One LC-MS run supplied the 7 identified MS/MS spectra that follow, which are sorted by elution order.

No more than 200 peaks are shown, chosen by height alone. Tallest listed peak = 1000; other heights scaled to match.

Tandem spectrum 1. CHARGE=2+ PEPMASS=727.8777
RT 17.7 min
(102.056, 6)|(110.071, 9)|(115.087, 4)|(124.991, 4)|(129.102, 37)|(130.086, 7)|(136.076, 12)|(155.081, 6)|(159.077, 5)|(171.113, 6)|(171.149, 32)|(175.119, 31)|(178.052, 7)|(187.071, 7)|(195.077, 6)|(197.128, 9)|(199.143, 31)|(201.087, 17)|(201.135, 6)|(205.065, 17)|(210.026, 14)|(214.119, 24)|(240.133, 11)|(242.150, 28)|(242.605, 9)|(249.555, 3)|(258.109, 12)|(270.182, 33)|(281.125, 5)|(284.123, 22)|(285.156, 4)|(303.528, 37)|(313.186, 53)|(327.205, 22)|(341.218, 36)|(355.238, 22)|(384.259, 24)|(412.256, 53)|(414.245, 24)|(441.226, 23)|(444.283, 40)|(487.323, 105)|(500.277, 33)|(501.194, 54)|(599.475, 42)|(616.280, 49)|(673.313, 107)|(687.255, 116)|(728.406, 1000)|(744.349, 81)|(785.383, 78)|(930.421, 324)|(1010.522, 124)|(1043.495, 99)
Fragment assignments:
  102.056 immonium E
  129.102 y1-H2O
  130.086 y1-NH3
  159.077 GE-CO internal
  171.113 VA internal
  171.149 a2
  187.071 GE internal
  199.143 b2
  201.087 EA internal
  214.119 AAA internal
  242.150 VAA internal
  258.109 GEA internal
  270.182 b3
  284.123 ADP internal
  313.186 VAAA internal
  341.218 b4
  384.259 a5
  412.256 b5
  673.313 y7
  744.349 y8
  930.421 y10
  1043.495 y11
Proposed peptides:
  VVAAALGEAGADADPK	0.90
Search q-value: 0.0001
From protein: Ketoreductase domain-containing protein (CHLRE_10g442200v5, A8II92)
Taxon: Chlamydomonas reinhardtii

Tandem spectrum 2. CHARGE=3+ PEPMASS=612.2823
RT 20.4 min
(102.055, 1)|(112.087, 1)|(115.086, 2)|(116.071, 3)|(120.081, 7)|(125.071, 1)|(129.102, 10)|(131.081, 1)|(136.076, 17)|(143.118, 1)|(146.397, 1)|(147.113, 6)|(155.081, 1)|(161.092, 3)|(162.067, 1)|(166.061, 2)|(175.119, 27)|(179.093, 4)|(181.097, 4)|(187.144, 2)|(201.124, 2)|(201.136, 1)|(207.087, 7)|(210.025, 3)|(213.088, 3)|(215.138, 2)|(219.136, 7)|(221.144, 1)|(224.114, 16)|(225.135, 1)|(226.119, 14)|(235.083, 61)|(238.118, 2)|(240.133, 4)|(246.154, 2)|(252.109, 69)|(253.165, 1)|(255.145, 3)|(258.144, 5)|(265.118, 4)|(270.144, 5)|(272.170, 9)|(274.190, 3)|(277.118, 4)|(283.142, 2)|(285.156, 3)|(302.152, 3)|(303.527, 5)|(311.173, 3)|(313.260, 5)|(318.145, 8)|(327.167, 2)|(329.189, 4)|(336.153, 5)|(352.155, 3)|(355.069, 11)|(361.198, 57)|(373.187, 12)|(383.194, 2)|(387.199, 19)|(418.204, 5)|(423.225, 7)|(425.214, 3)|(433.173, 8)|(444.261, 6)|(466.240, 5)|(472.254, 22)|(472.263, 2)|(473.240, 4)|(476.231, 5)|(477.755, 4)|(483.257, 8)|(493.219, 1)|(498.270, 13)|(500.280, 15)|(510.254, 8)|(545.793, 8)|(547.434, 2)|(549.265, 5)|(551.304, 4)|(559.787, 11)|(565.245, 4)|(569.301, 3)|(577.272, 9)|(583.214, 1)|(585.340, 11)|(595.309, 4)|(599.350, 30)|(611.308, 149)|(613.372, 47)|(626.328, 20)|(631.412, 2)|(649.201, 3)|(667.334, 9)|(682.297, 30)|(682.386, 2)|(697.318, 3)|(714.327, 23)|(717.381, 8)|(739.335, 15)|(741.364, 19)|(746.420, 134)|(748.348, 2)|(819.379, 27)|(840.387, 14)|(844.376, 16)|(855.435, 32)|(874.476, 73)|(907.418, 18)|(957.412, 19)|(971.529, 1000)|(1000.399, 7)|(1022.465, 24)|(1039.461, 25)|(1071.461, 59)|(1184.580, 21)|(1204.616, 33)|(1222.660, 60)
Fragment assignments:
  102.055 immonium E
  112.087 immonium R-NH3
  136.076 immonium Y
  161.092 a2
  175.119 y1
  361.198 y2
  577.272 y4
  714.327 y5
  957.412 y7
  1071.461 y8
Proposed peptides:
  STYTPTLNNEHTDWR	0.90
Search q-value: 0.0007
From protein: Nudix hydrolase domain-containing protein (CHLRE_12g551800v5, A0A2K3D649)
Taxon: Chlamydomonas reinhardtii
Another precursor seems to contribute: NHPQFVLPDR, 2+, precursor 611.82. Ions: b2 252.109, y3 387.199, y4 500.280, y5 599.350, y6 746.420, y7 874.476, y8 971.529

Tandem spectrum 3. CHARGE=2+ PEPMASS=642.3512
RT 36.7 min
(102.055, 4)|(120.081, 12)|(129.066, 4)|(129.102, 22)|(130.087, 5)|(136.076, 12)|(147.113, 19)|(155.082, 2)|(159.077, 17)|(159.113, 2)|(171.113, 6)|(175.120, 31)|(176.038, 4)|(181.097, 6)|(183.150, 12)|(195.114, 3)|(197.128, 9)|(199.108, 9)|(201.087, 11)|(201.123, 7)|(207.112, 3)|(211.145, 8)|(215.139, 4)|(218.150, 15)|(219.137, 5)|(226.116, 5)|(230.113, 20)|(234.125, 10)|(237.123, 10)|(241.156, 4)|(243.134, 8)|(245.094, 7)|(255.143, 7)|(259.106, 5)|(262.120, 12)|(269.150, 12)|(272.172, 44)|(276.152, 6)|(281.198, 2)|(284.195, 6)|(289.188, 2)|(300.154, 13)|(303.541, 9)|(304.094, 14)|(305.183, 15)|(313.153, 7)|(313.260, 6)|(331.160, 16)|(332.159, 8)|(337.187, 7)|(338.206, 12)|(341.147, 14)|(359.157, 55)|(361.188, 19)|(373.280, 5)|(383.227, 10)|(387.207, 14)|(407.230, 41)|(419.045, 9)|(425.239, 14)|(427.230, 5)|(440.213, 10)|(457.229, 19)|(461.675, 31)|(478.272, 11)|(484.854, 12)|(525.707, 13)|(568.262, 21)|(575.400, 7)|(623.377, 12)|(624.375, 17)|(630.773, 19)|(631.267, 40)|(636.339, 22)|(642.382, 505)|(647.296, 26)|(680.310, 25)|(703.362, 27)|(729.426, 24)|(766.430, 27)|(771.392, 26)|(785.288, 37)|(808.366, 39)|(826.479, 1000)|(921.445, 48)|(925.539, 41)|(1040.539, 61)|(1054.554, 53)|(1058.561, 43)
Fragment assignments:
  102.055 immonium E
  129.066 GA internal
  159.077 b2
  175.120 y1
  197.128 VP internal
  201.087 AE internal
  215.139 LE-CO internal
  230.113 b3
  243.134 LE internal
  300.154 AEV internal
  331.160 a4
  341.147 b4-H2O
  359.157 b4
  440.213 b5-H2O
  729.426 y6
  826.479 y7
  925.539 y8
Proposed peptides:
  TGAEVPALEQLR	0.99
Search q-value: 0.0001
From protein: Thioredoxin domain-containing protein (CHLRE_02g094100v5, A8I9L1)
Taxon: Chlamydomonas reinhardtii

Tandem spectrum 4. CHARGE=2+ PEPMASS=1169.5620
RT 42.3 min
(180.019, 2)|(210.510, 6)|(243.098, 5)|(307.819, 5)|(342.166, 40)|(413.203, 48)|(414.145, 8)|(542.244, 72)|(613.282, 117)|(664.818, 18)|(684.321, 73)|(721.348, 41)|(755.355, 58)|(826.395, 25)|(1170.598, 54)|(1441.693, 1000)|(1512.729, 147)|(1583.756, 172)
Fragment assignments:
  243.098 b2
  342.166 b3
  413.203 b4
  542.244 b5
  613.282 b6
  684.321 b7
  721.348 y13 2+
  755.355 b8
  826.395 b9
  1441.693 y13
  1512.729 y14
  1583.756 y15
Proposed peptides:
  [+42.0106]-AEVAEAAAAAPPATQENGEEITR	0.90
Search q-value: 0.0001
From protein: Uncharacterized protein (CHLRE_06g278169v5, A8J927)
Taxon: Chlamydomonas reinhardtii

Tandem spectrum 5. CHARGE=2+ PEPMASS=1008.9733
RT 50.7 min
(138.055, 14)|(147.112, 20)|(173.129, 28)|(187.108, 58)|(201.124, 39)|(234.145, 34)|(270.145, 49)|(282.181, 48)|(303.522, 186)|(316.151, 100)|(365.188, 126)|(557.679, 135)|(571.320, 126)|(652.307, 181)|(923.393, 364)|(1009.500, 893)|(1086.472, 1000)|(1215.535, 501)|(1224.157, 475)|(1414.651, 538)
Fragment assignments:
  147.112 y1
  173.129 SL-CO internal
  187.108 b2
  201.124 SL internal
  234.145 y2
  282.181 b3-H2O
  316.151 SLD internal
  365.188 y3
  1086.472 y9
  1414.651 y12
Proposed peptides:
  VSLDTSSIQYESDNLMSK	0.90
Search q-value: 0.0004

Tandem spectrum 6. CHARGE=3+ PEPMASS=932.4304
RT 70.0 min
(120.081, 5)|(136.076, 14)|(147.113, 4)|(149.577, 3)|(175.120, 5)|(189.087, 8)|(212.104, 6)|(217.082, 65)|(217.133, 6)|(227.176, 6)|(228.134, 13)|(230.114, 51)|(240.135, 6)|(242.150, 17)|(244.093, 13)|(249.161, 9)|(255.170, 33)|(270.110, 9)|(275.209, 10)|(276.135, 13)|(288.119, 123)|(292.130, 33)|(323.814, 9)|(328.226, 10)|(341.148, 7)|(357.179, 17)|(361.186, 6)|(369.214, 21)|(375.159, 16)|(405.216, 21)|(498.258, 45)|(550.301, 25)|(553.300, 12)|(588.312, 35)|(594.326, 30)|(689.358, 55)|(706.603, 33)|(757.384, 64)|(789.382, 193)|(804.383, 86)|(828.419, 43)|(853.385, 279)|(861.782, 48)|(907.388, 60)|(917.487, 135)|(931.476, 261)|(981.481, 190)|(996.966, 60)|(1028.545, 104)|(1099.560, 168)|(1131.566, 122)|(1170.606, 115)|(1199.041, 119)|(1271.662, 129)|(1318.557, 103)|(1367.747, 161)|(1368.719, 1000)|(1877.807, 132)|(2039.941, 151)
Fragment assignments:
  120.081 immonium F
  136.076 immonium Y
  175.120 y1
  189.087 a2
  217.082 b2
  242.150 ALG internal
  270.110 b3-H2O
  288.119 b3
  292.130 GAY internal
  357.179 DALG internal
  361.186 y3
  405.216 LGAY internal
  853.385 y7
  917.487 y8-CH4SO
  981.481 y8
  2039.941 b19
Proposed peptides:
  TDALGAYLLTSDADEYDKPFM[+15.9949]TGER	0.90
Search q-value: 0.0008

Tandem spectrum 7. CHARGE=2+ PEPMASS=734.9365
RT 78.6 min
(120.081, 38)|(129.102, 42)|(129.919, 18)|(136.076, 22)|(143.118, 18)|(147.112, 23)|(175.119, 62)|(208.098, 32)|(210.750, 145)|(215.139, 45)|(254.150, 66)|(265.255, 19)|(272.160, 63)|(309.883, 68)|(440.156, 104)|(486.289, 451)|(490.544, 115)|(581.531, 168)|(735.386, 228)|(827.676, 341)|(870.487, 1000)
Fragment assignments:
  129.102 y1-H2O
  143.118 a2
  147.112 y1
  215.139 IT internal
  254.150 b3-H2O
  272.160 b3
  486.289 b5
  870.487 b9
Proposed peptides:
  GITLTLPSSLPELK	0.90
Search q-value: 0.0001
From protein: RNA helicase (CHLRE_02g118300v5, A8JGT1)
Taxon: Chlamydomonas reinhardtii

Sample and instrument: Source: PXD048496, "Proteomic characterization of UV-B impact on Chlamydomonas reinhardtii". The material is from Chlamydomonas reinhardtii. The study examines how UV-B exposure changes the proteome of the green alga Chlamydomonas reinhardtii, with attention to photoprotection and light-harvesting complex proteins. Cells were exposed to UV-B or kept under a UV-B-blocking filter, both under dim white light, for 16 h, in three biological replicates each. Cells disrupted with glass beads; membrane-enriched pellet solubilized in SDS/Laemmli, stacked in NuPAGE gel, in-gel trypsin digestion; nanoLC-MS/MS on a C18 column with 120-min gradient, Q Exactive HF, label-free. Proteolytic enzyme: trypsin. Acquisition instrument: Q Exactive HF.